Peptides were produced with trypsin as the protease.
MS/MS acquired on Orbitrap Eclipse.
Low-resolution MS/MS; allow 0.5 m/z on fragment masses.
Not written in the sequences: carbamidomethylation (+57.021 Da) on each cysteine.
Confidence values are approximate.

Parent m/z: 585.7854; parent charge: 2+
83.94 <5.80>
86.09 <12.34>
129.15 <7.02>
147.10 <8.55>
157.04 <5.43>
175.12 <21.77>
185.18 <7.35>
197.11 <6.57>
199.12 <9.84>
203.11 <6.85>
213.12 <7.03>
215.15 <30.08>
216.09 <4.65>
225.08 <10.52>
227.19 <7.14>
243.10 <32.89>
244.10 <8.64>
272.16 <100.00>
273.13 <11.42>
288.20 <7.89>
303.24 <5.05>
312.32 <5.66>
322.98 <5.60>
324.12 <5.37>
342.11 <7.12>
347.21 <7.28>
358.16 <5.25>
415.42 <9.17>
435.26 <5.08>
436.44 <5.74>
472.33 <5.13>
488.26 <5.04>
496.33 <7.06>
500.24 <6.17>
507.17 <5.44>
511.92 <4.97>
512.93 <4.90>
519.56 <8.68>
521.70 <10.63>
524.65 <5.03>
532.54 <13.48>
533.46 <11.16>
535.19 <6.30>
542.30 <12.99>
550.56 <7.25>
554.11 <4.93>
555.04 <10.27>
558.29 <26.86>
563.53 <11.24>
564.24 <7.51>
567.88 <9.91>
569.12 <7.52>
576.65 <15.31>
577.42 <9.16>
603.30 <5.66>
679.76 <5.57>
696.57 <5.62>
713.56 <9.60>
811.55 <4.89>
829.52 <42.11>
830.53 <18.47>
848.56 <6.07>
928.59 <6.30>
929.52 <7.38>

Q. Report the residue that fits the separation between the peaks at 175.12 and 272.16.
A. A gap of 97.04 fits proline (P), residue mass 97.05.

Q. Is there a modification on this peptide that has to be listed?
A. Modifications to report: none.

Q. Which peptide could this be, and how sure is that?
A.
* EIVPEDTDPR (confident)

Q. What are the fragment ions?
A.
m/z 175.12: y1
m/z 272.16: y2
m/z 488.26: y4
m/z 603.30: y5
m/z 829.52: y7
m/z 415.42: y7²⁺
m/z 243.10: b2
m/z 342.11: b3
m/z 157.04: y1-H2O
m/z 225.08: b2-H2O
m/z 215.15: a2
m/z 576.65: precursor-H2O²⁺
m/z 86.09: imm. L/I
m/z 830.53: y7 iso1

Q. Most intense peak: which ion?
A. Assignment for m/z 272.16: y2, i.e. the last 2 residues (PR), charge 1+.